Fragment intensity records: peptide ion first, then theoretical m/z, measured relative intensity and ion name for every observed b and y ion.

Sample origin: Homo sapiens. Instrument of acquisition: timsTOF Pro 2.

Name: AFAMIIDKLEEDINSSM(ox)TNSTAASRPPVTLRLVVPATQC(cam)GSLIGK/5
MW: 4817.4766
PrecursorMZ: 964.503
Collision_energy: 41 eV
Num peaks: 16
204.134 48 y2
290.150 66 b3
421.190 83 b4
534.274 56 b5
566.807 50 b10(2+)
631.328 53 b11(2+)
647.359 46 b6
688.842 100 b12(2+)
734.387 36 y7
745.384 66 b13(2+)
762.385 18 b7
862.445 71 y8
1003.565 31 b9
1132.607 18 b10
1279.094 88 b24(2+)
1376.677 46 b12

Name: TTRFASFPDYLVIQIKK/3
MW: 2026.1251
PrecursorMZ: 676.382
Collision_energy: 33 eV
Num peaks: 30
275.208 18 y2
388.292 18 y3
421.297 45 y7(2+)
454.735 22 b8(2+)
502.829 21 y8(2+)
506.272 12 b4
512.248 25 b9(2+)
516.350 34 y4
577.309 15 b5
593.780 20 b10(2+)
608.869 100 y10(2+)
629.434 60 y5
650.322 33 b11(2+)
664.341 30 b6
682.403 20 y11(2+)
699.856 21 b12(2+)
728.503 32 y6
811.410 78 b7
820.428 14 b14(2+)
841.587 32 y7
908.462 15 b8
941.017 17 b16(2+)
1004.650 20 y8
1023.489 37 b9
1119.677 46 y9
1186.553 17 b10
1216.730 25 y10
1299.637 14 b11
1398.705 11 b12
1511.789 7 b13

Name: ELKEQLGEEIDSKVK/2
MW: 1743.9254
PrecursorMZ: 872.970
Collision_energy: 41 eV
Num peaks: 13
371.229 97 b3
461.308 75 y4
500.271 81 b4
628.330 100 b5
689.419 52 y6
741.414 31 b6
798.436 61 b7
818.462 46 y7
927.478 69 b8
1004.526 81 y9
1117.610 92 y10
1245.668 61 y11
1374.711 58 y12

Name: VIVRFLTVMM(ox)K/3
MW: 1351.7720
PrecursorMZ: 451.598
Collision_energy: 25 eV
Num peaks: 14
425.189 83 y3
468.329 74 b4
521.283 63 y8(2+)
524.257 52 y4
530.323 69 b9(2+)
570.817 81 y9(2+)
615.398 39 b5
625.305 35 y5
627.359 100 y10(2+)
728.482 78 b6
738.389 85 y6
829.529 47 b7
928.598 41 b8
1041.558 7 y8